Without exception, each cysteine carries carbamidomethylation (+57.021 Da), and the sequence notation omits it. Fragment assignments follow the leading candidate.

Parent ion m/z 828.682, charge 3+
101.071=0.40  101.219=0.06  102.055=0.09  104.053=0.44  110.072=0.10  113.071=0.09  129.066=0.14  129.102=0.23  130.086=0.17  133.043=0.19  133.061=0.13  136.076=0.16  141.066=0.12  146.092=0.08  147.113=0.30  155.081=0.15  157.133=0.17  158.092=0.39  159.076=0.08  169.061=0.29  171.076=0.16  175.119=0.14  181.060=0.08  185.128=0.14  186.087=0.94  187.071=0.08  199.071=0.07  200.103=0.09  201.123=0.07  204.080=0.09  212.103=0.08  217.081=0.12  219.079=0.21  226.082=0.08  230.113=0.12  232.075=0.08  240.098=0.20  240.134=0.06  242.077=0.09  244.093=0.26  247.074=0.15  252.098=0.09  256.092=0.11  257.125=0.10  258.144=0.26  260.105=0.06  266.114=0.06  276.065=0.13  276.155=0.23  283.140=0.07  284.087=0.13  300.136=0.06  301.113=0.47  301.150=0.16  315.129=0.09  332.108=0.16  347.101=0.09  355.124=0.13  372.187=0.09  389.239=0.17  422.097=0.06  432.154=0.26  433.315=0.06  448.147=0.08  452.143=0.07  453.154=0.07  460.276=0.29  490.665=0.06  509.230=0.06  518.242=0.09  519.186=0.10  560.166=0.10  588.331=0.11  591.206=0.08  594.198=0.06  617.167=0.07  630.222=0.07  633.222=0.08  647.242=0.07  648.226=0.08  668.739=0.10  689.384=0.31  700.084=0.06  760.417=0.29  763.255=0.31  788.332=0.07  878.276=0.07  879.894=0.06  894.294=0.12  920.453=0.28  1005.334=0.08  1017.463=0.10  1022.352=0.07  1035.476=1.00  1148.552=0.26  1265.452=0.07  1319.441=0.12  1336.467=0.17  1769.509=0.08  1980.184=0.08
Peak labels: 147.113 (y1 +K) | 276.155 (y2 +E) | 389.239 (y3 +L) | 460.276 (y4 +A) | 588.331 (y5 +Q) | 689.384 (y6 +T) | 760.417 (y7 +A) | 920.453 (y8 +C) | 1035.476 (y9 +D) | 518.242 (y9^2+) | 1148.552 (y10 +I) | 186.087 (b2 +NA) | 301.113 (b3 +D) | 432.154 (b4 +M) | 519.186 (b5 +S) | 648.226 (b6 +E) | 763.255 (b7 +D) | 894.294 (b8 +M) | 1022.352 (b9 +Q) | 1336.467 (b12 +QDA) | 129.102 (y1-H2O) | 130.086 (y1-NH3) | 258.144 (y2-H2O) | 1017.463 (y9-H2O) | 509.230 (y9-H2O^2+) | 169.061 (b2-NH3) | 284.087 (b3-NH3) | 630.222 (b6-H2O) | 1005.334 (b9-NH3) | 1319.441 (b12-NH3) | 158.092 (a2) | 157.133 (internal-AI-CO) | 159.076 (internal-AD-CO) | 185.128 (internal-AI) | 187.071 (internal-AD) | 199.071 (internal-SE-H2O) | 200.103 (internal-QA) | 204.080 (internal-CA-CO) | 212.103 (internal-TQ-H2O) | 217.081 (internal-SE) | 219.079 (internal-MS) | 230.113 (internal-TQ) | 232.075 (internal-CA) | 244.093 (internal-QD) | 247.074 (internal-DM) | 257.125 (internal-QQ) | 260.105 (internal-MQ) | 276.065 (internal-DC) | 283.140 (internal-ATQ-H2O) | 301.150 (internal-ATQ) | 315.129 (internal-QDA) | 332.108 (internal-SED) | 347.101 (internal-DCA) | 372.187 (internal-ATQA) | 448.147 (internal-DCAT) | 101.071 (Imm-Q) | 102.055 (Imm-E) | 104.053 (Imm-M) | 133.043 (Imm-C(cam))
Ranking:
1. NADMSEDMQQDAIDCATQALEK: firm, 99%
Modified residues: only the fixed ones; Monoisotopic mass: 2483.0251 Da; Matched intensity: 76%; Bond coverage: 18 of 21; Protein match: Dynein light chain (bma-dlc-1, A0A0K0J050); Species: Brugia malayi; Neutral mass: 2483.024 Da; Stretches of unproven order: N1-A2, Q10-A12

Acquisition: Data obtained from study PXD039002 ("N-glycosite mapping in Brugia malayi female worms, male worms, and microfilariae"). Sample species: Brugia malayi. Conditions of this sample: material: whole worms; time: adult male; treatment: PNGase F deglycosylation in 18O water; extract: total tryptic peptides (no enrichment). Protein digestion was performed with trypsin. Instrument | Q Exactive.